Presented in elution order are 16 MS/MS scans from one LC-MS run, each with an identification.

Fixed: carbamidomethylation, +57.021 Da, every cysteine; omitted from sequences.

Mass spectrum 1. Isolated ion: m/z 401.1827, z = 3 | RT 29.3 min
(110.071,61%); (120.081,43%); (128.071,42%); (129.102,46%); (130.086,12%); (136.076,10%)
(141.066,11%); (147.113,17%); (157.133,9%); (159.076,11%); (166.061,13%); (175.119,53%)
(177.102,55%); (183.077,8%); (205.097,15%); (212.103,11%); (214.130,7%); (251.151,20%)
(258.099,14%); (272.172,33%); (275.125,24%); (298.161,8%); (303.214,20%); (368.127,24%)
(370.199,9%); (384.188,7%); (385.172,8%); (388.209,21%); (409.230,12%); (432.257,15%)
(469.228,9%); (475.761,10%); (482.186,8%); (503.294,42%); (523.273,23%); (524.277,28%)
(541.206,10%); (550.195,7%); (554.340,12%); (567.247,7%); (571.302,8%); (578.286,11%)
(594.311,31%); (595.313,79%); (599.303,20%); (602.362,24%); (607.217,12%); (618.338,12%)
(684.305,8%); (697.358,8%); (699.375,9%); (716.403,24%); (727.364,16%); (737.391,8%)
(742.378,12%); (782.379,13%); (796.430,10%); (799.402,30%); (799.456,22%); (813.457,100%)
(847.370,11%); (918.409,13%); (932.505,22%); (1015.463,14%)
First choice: GEPAVM[Oxidation]DHSSR - probable, 85%; else something else - outside chance, 15%
Mods: oxidation on M6
Formula: C47H76N16O19S
Theoretical neutral mass: 1200.5193 Da
Explained intensity: 13%
Fragment matches: H immonium = 110.071, a2 = 159.076, y1 = 175.119, y6-CH4SO = 684.305, y7 = 847.370, y8 = 918.409, y9 = 1015.463

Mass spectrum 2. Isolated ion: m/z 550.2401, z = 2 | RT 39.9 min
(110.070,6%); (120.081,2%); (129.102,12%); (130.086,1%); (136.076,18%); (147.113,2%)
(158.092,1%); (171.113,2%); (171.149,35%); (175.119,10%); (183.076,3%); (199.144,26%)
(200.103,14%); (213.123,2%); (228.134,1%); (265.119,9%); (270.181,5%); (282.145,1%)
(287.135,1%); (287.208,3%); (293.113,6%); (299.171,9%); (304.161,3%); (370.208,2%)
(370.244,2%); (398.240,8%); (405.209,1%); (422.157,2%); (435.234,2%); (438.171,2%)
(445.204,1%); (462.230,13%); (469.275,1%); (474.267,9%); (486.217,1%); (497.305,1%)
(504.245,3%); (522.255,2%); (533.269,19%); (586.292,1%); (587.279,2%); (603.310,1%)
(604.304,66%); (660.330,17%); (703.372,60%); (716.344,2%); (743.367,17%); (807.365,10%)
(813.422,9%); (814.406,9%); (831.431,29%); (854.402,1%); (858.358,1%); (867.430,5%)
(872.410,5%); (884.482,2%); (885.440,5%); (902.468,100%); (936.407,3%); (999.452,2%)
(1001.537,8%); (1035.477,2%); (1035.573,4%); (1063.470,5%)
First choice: YEM[Oxidation]GEGIER - probable, 90%
Mods: oxidation on M3
Formula: C45H70N12O18S
Theoretical neutral mass: 1098.4652 Da
Explained intensity: 18%
Fragment matches: Y immonium = 136.076, y1-NH3 = 158.092, y1 = 175.119, a2 = 265.119, y2-NH3 = 287.135, b2 = 293.113, y2 = 304.161, y4 = 474.267, y5 = 603.310, y6 = 660.330, y7-CH4SO = 743.367, y7 = 807.365, y8-CH4SO = 872.410, y8 = 936.407
Further peaks fit a co-eluting peptide: VVAQVAAGTER, 2+, precursor 550.81. Ions: b2 = 199.144, b3 = 270.181, b4 = 398.240, y3 = 405.209, y4 = 462.230, b5 = 497.305, y5 = 533.269, y6 = 604.304, y7 = 703.372, y8 = 831.431, y9 = 902.468, y10 = 1001.537

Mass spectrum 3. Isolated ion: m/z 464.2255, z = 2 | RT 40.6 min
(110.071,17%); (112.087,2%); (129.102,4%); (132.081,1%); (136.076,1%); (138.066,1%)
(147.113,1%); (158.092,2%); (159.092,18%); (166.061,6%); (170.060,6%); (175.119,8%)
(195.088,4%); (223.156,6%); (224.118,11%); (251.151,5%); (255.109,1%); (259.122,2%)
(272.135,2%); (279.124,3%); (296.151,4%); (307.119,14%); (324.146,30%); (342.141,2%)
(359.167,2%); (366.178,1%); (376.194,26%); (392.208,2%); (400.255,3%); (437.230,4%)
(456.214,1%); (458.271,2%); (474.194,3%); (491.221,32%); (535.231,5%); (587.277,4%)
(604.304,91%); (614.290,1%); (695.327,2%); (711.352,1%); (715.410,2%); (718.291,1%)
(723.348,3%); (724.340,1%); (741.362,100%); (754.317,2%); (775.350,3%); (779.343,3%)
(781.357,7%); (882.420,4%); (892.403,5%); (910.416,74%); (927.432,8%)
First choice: WHLDSNR - secure, 99%
Mods: none
Formula: C40H58N14O12
Theoretical neutral mass: 926.4359 Da
Explained intensity: 66%
Fragment matches: H immonium = 110.071, R-NH3 immonium = 112.087, y1-NH3 = 158.092, W immonium = 159.092, y1 = 175.119, int HL-CO = 223.156, int HL = 251.151, y2-NH3 = 272.135, a2 = 296.151, b2 = 324.146, y3-NH3 = 359.167, int HLD = 366.178, y3 = 376.194, b3 = 437.230, y4-NH3 = 474.194, y4 = 491.221, y5-NH3 = 587.277, y5 = 604.304, y6-H2O = 723.348, y6-NH3 = 724.340, y6 = 741.362

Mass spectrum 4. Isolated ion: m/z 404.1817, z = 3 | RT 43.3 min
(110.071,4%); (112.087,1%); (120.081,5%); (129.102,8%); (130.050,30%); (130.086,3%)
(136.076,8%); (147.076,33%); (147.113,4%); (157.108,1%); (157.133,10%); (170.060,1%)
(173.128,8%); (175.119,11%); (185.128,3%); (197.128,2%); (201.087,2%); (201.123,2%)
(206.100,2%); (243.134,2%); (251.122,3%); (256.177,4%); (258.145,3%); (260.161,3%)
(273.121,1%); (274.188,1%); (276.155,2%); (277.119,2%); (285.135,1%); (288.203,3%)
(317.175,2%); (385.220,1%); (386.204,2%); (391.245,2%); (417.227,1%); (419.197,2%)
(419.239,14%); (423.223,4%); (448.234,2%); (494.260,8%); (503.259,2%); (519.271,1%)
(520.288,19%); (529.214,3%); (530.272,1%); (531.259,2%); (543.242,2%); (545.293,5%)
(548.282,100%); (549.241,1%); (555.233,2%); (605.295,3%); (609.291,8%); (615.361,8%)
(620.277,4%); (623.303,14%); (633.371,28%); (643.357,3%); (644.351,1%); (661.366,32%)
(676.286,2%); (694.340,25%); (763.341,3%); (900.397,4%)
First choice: YFHEDACIR - probable, 90%
Mods: only the fixed ones
Formula: C53H75N15O16S
Theoretical neutral mass: 1209.5237 Da
Explained intensity: 9%
Fragment matches: H immonium = 110.071, R-NH3 immonium = 112.087, F immonium = 120.081, Y immonium = 136.076, y1-H2O = 157.108, y1 = 175.119, y2 = 288.203, y3 = 448.234, y4 = 519.271, y6 = 763.341, y7 = 900.397

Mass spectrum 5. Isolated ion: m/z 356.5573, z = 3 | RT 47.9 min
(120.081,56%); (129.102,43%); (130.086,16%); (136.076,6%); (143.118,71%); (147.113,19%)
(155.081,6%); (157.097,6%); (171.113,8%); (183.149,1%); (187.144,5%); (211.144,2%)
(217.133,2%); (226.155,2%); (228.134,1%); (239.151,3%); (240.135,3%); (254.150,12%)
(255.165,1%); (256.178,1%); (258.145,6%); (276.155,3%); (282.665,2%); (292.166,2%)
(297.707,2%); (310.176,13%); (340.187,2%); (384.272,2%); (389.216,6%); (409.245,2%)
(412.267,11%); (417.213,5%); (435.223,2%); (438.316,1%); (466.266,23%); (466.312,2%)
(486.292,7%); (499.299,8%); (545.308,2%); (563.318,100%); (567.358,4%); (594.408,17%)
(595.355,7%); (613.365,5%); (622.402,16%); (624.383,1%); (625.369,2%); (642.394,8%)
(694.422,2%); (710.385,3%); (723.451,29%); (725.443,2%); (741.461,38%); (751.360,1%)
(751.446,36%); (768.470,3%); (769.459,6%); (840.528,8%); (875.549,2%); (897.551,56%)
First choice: GIGVVRPLEK - secure, 99%
Mods: none
Formula: C48H86N14O13
Theoretical neutral mass: 1066.6499 Da
Explained intensity: 47%
Fragment matches: y1-H2O = 129.102, y1-NH3 = 130.086, a2 = 143.118, y1 = 147.113, b2 = 171.113, b3 = 228.134, y2-H2O = 258.145, y2 = 276.155, int PLE = 340.187, int GVVR = 412.267, int VRPL = 466.312, y4 = 486.292, y5-H2O = 624.383, y5-NH3 = 625.369, y5 = 642.394, y6-H2O = 723.451, y6 = 741.461, y7 = 840.528, y8 = 897.551

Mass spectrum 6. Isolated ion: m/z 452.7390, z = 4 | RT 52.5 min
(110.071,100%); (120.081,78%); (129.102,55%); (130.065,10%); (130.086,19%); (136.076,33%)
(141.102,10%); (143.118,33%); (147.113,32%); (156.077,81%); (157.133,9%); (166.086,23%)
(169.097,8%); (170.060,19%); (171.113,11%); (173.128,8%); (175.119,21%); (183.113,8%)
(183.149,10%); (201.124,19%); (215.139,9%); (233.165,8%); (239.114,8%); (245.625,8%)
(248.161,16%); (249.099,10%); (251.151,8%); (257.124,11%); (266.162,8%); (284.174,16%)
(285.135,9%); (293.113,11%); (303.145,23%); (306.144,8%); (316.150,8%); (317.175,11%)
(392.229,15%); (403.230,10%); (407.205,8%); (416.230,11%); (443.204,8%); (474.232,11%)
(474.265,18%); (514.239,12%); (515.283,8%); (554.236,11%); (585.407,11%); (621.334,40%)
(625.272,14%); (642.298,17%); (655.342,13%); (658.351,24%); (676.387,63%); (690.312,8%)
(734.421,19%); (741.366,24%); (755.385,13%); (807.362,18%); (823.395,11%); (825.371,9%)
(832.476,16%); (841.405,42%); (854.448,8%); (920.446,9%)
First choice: VQAHYAAILGEEELHK - probable, 90%
Mods: none
Formula: C81H126N22O25
Theoretical neutral mass: 1806.9264 Da
Explained intensity: 32%
Fragment matches: H immonium = 110.071, y1-H2O = 129.102, y1-NH3 = 130.086, Y immonium = 136.076, y1 = 147.113, y2-H2O = 266.162, y2 = 284.174, int YAA = 306.144, int AHYA = 443.204, y5 = 655.342, b7 = 741.366, y13^2+ = 755.385, y7-H2O = 823.395, y7 = 841.405, b8 = 854.448

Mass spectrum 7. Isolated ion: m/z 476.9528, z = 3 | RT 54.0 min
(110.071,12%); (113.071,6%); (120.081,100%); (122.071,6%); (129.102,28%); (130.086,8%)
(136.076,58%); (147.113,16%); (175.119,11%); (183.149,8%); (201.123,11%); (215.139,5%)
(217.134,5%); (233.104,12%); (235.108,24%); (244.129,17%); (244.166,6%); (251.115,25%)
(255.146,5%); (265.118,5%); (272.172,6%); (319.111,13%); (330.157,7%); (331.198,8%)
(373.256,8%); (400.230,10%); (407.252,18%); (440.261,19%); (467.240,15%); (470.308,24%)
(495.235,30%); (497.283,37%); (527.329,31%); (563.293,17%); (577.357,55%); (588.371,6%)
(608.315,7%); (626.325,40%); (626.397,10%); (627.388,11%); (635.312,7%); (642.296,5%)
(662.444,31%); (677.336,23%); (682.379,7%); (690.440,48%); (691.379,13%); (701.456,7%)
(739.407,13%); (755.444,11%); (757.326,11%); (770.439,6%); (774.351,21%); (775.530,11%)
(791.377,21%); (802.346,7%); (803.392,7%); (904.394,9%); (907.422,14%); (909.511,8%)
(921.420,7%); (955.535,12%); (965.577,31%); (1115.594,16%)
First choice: RIHIGLIEGPAPR - secure, 99%
Mods: none
Formula: C64H109N21O16
Theoretical neutral mass: 1427.8361 Da
Explained intensity: 28%
Fragment matches: H immonium = 110.071, y1 = 175.119, y2-NH3 = 255.146, y2 = 272.172, b3 = 407.252, y4 = 440.261, y5 = 497.283, b5 = 577.357, y6-H2O = 608.315, y6 = 626.325, a6 = 662.444, b6 = 690.440, y7 = 739.407, y9 = 909.511

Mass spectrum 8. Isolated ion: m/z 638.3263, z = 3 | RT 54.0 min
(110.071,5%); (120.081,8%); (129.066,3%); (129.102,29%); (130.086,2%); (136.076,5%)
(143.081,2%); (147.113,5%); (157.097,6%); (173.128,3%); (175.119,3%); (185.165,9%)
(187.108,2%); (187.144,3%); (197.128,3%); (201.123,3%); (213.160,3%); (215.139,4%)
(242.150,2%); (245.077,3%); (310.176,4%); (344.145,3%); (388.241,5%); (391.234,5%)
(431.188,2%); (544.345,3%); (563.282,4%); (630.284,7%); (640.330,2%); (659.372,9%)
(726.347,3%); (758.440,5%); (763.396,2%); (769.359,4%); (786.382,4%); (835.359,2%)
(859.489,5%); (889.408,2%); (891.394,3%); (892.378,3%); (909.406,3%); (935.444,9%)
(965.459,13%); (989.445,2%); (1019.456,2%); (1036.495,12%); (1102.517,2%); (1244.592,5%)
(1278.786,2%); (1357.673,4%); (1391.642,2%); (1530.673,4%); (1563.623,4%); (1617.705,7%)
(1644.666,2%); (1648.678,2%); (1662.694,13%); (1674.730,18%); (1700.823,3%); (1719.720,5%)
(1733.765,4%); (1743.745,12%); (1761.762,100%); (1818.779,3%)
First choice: LVDEVIAAHPQSVEDYK - probable, 90%
Mods: none
Formula: C85H133N21O29
Theoretical neutral mass: 1911.9578 Da
Explained intensity: 21%
Fragment matches: H immonium = 110.071, y1-H2O = 129.102, y1-NH3 = 130.086, Y immonium = 136.076, y1 = 147.113, a2 = 185.165, b2 = 213.160, y2 = 310.176, y8 = 965.459, y9 = 1102.517, y11 = 1244.592, y12 = 1357.673, y15 = 1700.823
Further peaks fit a co-eluting peptide: AAVTGDTVGDPFK, 2+, precursor 639.32. Ions: b2 = 143.081, b3 = 242.150, y3 = 391.234, y5 = 563.282, y7 = 763.396, y9 = 935.444, y10 = 1036.495

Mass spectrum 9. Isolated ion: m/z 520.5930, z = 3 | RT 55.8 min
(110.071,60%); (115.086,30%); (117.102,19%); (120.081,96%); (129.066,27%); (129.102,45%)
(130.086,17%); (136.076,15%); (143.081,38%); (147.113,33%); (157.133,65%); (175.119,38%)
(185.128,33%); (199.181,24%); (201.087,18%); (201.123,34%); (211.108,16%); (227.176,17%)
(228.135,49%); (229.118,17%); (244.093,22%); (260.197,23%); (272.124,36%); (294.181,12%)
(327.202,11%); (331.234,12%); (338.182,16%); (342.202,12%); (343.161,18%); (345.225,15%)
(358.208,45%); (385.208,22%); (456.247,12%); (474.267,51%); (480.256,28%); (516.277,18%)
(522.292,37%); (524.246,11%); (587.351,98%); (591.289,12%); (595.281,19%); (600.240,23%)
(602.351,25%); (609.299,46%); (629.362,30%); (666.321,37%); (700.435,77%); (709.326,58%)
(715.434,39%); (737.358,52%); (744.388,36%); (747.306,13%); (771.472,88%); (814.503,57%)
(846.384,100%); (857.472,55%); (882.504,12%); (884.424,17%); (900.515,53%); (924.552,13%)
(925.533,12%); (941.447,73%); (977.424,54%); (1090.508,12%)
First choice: GADILLMHNAGEYR - secure, 99%
Mods: none
Formula: C67H106N20O21S
Theoretical neutral mass: 1558.7562 Da
Explained intensity: 20%
Fragment matches: H immonium = 110.071, b2 = 129.066, Y immonium = 136.076, y1 = 175.119, b3 = 244.093, y2 = 338.182, y4 = 524.246, y5 = 595.281, y6 = 709.326, y7 = 846.384, y8 = 977.424, y9 = 1090.508
Further peaks fit a co-eluting peptide: AILDIGTPNK, 2+, precursor 521.30. Ions: y1 = 147.113, b2 = 185.128, y3 = 358.208, y5 = 516.277, y6 = 629.362, y7 = 744.388, y8 = 857.472

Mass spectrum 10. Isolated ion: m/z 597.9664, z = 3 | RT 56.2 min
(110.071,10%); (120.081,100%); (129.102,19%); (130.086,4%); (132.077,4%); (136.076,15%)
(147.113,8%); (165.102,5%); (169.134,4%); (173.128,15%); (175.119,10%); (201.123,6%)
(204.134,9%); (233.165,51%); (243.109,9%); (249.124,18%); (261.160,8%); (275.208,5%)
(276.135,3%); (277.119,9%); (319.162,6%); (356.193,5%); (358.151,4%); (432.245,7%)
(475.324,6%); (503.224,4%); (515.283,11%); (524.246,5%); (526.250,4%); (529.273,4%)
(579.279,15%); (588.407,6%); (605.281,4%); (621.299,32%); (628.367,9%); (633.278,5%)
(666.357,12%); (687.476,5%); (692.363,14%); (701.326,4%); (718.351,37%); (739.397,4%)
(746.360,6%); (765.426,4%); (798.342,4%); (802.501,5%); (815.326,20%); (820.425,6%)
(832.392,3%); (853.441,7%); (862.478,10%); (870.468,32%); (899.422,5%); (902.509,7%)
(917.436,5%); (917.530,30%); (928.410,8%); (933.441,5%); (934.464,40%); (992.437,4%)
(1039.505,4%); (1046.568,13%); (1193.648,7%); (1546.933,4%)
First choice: FQYGHLITNPPYGER - secure, 99%
Mods: none
Formula: C83H118N22O23
Theoretical neutral mass: 1790.8740 Da
Explained intensity: 33%
Fragment matches: H immonium = 110.071, F immonium = 120.081, Y immonium = 136.076, y1 = 175.119, b2 = 276.135, int YGH = 358.151, y4 = 524.246, a5 = 605.281, y5 = 621.299, b5 = 633.278, y6-NH3 = 701.326, y6 = 718.351, b6 = 746.360, y7 = 832.392, y8 = 933.441
Further peaks fit a co-eluting peptide: FINQIM[Oxidation]LDGK, 2+, precursor 597.81. Ions: y1 = 147.113, y2 = 204.134, b2 = 261.160, y3 = 319.162, y4 = 432.245, y5 = 579.279, y6 = 692.363, y7 = 820.425, y8 = 934.464

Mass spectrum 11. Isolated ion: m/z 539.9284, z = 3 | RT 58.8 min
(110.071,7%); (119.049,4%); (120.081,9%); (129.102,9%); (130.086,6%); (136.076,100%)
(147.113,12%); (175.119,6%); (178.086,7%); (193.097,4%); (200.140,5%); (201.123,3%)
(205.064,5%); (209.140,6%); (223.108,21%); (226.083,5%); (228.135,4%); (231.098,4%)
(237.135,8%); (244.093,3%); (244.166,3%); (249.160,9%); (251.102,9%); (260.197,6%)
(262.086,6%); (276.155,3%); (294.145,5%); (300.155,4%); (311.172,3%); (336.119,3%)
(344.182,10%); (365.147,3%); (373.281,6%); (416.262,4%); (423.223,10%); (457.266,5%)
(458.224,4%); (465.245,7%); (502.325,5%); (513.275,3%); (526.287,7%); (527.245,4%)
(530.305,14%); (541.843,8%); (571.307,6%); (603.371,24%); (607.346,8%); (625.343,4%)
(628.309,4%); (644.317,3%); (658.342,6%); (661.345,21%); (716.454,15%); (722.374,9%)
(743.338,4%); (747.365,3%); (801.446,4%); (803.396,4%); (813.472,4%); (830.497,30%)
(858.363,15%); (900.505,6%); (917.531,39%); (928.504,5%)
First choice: HVLDYDDVMNLQR - secure, 99%
Mods: none
Formula: C69H108N20O23S
Theoretical neutral mass: 1616.7617 Da
Explained intensity: 35%
Fragment matches: H immonium = 110.071, Y immonium = 136.076, y1 = 175.119, a2 = 209.140, b2 = 237.135, y3 = 416.262, b4 = 465.245, y4-NH3 = 513.275, y4 = 530.305, b5 = 628.309, y5-NH3 = 644.317, y5 = 661.345, b6 = 743.338, b7 = 858.363
Further peaks fit a co-eluting peptide: YSNITELIK, 2+, precursor 540.80. Ions: y1 = 147.113, b2 = 251.102, y2 = 260.197, b3 = 365.147, y3 = 373.281, y4 = 502.325, y5 = 603.371, y6 = 716.454, y7 = 830.497, y8 = 917.531

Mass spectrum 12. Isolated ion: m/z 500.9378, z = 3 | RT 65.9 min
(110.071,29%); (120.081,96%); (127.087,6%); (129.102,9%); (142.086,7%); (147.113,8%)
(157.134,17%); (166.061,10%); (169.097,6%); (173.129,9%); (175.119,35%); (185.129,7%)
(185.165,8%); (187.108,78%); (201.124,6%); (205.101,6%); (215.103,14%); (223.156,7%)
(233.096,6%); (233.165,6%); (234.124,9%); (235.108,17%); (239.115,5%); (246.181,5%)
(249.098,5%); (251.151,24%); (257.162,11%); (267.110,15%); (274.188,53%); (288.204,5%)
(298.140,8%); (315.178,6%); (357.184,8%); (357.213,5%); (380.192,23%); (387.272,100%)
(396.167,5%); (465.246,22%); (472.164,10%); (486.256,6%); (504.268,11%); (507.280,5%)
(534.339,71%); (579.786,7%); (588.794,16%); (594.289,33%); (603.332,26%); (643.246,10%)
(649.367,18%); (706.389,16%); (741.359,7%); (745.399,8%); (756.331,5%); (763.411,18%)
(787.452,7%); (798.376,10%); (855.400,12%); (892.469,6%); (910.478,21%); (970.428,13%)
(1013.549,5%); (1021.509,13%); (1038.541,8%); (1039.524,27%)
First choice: ALTMAPEAIVEEVK - probable, 90%
Mods: none
Formula: C66H113N15O22S
Theoretical neutral mass: 1499.7905 Da
Explained intensity: 10%
Fragment matches: y1-H2O = 129.102, y1 = 147.113, a2 = 157.134, b2 = 185.129, y2 = 246.181, y3-H2O = 357.213, y4-H2O = 486.256, y4 = 504.268, y9^2+ = 507.280, y5 = 603.332, y7 = 787.452, y9 = 1013.549

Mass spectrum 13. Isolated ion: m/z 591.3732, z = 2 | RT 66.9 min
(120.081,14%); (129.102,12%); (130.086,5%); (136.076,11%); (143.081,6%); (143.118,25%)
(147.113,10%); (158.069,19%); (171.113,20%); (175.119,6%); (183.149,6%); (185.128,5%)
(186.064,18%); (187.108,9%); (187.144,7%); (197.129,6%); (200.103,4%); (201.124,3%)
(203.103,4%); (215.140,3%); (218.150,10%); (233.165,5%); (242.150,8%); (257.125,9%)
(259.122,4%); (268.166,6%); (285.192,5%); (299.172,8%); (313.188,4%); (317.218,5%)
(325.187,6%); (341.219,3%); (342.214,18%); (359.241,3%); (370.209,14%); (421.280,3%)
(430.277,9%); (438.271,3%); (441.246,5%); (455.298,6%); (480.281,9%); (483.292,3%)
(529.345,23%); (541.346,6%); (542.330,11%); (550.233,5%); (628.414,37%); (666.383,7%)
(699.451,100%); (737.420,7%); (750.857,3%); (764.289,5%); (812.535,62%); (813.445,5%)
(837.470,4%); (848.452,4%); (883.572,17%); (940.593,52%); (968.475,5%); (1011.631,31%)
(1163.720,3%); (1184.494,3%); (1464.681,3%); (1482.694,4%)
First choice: GLAGAIAVVAIAR - secure, 99%
Mods: none
Formula: C53H96N16O14
Theoretical neutral mass: 1180.7292 Da
Explained intensity: 62%
Fragment matches: a2 = 143.118, b2 = 171.113, y1 = 175.119, int LA = 185.128, int AGA = 200.103, b3 = 242.150, b4 = 299.172, int LAGA = 313.188, int AVVA = 341.219, y3-NH3 = 342.214, y3 = 359.241, b5 = 370.209, y4 = 430.277, a6 = 455.298, b6 = 483.292, y5 = 529.345, y6 = 628.414, y7 = 699.451, y8 = 812.535, y9 = 883.572, y10 = 940.593, y11 = 1011.631

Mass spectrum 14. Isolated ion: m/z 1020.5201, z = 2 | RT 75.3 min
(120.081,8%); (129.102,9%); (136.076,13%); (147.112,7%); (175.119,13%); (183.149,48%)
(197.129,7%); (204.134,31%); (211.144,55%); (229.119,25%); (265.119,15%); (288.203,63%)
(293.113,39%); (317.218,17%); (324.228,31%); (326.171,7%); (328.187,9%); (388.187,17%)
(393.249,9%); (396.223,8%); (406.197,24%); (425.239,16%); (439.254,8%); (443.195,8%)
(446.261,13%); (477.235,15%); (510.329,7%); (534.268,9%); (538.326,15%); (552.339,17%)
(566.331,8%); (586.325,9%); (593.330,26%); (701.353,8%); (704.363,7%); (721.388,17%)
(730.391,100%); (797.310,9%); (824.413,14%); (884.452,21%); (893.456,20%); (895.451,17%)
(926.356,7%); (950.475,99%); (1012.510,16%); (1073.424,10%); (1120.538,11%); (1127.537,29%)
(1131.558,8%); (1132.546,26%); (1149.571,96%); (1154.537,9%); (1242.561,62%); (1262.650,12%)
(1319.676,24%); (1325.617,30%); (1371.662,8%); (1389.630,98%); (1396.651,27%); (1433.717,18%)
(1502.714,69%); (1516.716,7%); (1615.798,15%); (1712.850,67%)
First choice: LDVPLLFDDQYQFEIGK - secure, 99%
Mods: none
Formula: C96H142N20O29
Theoretical neutral mass: 2039.0252 Da
Explained intensity: 41%
Fragment matches: F immonium = 120.081, y1-H2O = 129.102, Y immonium = 136.076, y1 = 147.112, y2 = 204.134, b2 = 229.119, y3 = 317.218, int PLL = 324.228, b3 = 328.187, b4 = 425.239, y4 = 446.261, a5 = 510.329, b5 = 538.326, int PLLFD = 586.325, y5 = 593.330, int PLLFDD = 701.353, y6-NH3 = 704.363, y6 = 721.388, y7 = 884.452, y8 = 1012.510, y9 = 1127.537, y10 = 1242.561, y11 = 1389.630, y12 = 1502.714, y13 = 1615.798, y14 = 1712.850

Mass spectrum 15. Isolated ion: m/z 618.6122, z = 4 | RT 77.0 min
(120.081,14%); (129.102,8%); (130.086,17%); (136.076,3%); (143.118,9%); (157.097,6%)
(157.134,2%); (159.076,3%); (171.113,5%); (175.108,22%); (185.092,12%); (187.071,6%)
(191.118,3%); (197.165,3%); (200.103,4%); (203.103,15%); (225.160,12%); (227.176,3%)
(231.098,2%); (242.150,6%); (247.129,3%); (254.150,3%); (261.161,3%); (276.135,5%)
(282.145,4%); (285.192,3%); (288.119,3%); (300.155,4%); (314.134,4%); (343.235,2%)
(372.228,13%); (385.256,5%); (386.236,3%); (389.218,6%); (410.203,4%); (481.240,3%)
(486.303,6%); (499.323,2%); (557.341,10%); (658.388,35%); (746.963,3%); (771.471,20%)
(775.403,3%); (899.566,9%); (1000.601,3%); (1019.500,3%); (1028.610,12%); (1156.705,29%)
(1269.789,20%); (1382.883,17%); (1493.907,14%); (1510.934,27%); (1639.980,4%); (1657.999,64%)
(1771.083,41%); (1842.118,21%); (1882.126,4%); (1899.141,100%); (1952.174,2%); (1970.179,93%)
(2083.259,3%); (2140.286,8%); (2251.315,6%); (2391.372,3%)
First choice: TTEGLAGALFQLIKEKITATPLR - secure, 99%
Mods: none
Formula: C112H191N29O33
Theoretical neutral mass: 2470.4159 Da
Explained intensity: 88%
Fragment matches: F immonium = 120.081, int GL-CO = 143.118, int EG-CO = 159.076, int GL = 171.113, a2 = 175.108, b2-H2O = 185.092, int EG = 187.071, int AGA = 200.103, b2 = 203.103, int LI = 227.176, int TE = 231.098, int QL = 242.150, int LF = 261.161, int FQ = 276.135, int EGL-H2O = 282.145, int TEG = 288.119, int EGL = 300.155, b3-H2O = 314.134, int KIT = 343.235, y3 = 385.256, y7^2+ = 386.236, int LFQ = 389.218, y4 = 486.303, int IKEK = 499.323, y5 = 557.341, y6 = 658.388, y13-H2O^2+ = 746.963, y7 = 771.471, y8 = 899.566, y9 = 1028.610, y10 = 1156.705, y11 = 1269.789, y12 = 1382.883, y13-NH3 = 1493.907, y13 = 1510.934, y14-H2O = 1639.980, y14 = 1657.999, y15 = 1771.083, y16 = 1842.118, y17-NH3 = 1882.126, y17 = 1899.141, y18-H2O = 1952.174, y18 = 1970.179, y19 = 2083.259, y20 = 2140.286, y21-H2O = 2251.315

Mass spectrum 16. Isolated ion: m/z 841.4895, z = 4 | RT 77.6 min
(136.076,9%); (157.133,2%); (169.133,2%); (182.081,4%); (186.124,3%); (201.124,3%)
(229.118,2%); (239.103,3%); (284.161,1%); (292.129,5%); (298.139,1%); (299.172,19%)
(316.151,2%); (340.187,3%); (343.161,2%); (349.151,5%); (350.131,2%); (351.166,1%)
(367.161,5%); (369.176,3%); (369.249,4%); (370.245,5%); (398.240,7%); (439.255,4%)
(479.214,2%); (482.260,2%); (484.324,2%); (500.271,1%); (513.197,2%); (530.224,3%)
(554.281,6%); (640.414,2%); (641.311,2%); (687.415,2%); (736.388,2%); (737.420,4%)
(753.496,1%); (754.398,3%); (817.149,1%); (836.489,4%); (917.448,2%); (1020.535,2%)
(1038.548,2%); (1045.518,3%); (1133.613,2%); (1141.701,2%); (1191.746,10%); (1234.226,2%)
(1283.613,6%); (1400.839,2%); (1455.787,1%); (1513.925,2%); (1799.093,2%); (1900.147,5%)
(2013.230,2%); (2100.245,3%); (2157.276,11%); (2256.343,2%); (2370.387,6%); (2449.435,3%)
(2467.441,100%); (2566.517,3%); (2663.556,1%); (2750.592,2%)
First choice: EVASLISPVPGGVGSLTTALIMKNVLKGITLQR - probable, 95%
Mods: none
Formula: C150H264N40O44S
Theoretical neutral mass: 3361.9371 Da
Explained intensity: 53%
Fragment matches: int KG = 186.124, a2 = 201.124, b2 = 229.118, int SPV = 284.161, b4-H2O = 369.176, b5-H2O = 482.260, b5 = 500.271, y6 = 687.415, y10 = 1141.701, y24^2+ = 1234.226, y12 = 1400.839, y13 = 1513.925, y16 = 1799.093, y17 = 1900.147, y18 = 2013.230, y19 = 2100.245, y20 = 2157.276, y21 = 2256.343, y23 = 2370.387, y24-H2O = 2449.435, y24 = 2467.441, y25 = 2566.517, y26 = 2663.556, y27 = 2750.592
Further peaks fit a co-eluting peptide: DLNFPIEVIGVPIVR, 2+, precursor 840.99. Ions: b3 = 343.161, y4 = 484.324, y6 = 640.414, y7 = 753.496, y11 = 1191.746

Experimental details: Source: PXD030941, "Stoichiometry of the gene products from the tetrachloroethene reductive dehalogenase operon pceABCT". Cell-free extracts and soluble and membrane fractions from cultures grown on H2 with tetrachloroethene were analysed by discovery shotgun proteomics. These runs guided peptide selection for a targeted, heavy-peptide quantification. The protein sample was treated with trypsin for digestion. Instrument of acquisition: Orbitrap Exploris 480.